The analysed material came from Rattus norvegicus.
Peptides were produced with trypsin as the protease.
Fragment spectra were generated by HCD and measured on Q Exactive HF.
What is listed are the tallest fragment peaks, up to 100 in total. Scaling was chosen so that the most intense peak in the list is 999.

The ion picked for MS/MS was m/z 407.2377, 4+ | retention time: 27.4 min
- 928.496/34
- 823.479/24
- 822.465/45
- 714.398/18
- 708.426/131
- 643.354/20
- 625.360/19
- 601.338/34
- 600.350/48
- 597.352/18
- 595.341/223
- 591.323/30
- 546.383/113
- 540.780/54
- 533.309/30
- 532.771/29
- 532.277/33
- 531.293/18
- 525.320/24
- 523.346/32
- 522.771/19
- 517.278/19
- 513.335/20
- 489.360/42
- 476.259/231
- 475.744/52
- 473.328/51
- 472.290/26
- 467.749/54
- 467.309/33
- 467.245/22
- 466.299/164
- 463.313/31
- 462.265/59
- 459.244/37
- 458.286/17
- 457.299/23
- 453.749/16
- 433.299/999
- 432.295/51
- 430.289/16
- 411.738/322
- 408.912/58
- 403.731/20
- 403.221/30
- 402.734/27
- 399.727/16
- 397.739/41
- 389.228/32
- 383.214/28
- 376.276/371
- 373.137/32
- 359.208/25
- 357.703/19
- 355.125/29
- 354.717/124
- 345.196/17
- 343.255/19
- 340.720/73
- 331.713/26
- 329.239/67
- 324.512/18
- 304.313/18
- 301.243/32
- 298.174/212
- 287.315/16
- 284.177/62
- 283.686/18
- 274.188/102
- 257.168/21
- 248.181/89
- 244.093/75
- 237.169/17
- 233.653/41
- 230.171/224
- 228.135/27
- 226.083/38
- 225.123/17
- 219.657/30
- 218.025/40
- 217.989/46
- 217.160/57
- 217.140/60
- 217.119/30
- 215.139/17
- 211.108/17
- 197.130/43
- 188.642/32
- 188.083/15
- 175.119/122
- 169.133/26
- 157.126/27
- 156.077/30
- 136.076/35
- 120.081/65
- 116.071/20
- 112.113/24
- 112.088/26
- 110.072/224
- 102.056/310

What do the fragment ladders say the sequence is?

Precursor m/z 407.2377, charge 4+, neutral mass 1624.922 Da.

y series (read from the C-terminus; start 19.018, water plus a proton):
y1 376.276: +357.258 = K(+229.16)
y2 433.299: +57.023 = G
y3 546.383: +113.084 = L/I
Spacing between the final y ion and MH+: 1079.55 = a gap that this step does not resolve

For the b series, read from the N-terminus and start from a proton (1.007):
b1 329.239: +328.232 = V with the terminal +229.16
b2 466.299: +137.060 = H
b3 595.341: +129.042 = E
b4 708.426: +113.085 = L/I
b5 822.465: +114.039 = N

b 822.465 plus y 546.383 differs from the neutral mass plus two protons by 258.09 = a gap consistent with E + E

Sequence with mass gaps: [TMT6plex]-VHELN(258.09 Da)LGK[TMT6plex]. Leu and Ile weigh the same, so both are written L.

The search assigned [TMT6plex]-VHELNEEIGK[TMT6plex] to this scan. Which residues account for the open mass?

258.09 = EE (calculated 258.085)
Whole peptide: calculated 1624.919 Da, measured 1624.922.

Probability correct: 99%
Peak assignments: 102.056 is immonium E, 110.072 is immonium H, 188.642 is y1++, 226.083 is int(NE-H2O), 228.135 is int(LN), 230.171 is whole tag, 233.653 is b2++, 244.093 is int(NE), 298.174 is b3++, 301.243 is a1+, 329.239 is b1+, 354.717 is b4++, 355.125 is int(NEE-H2O), 373.137 is int(NEE), 376.276 is y1+, 402.734 is y5++, 403.221 is b5-NH3++, 411.738 is b5++, 433.299 is y2+, 466.299 is b2+, 467.749 is b6-NH3++, 476.259 is b6++, 540.780 is b7++, 546.383 is y3+, 595.341 is b3+, 708.426 is b4+, 822.465 is b5+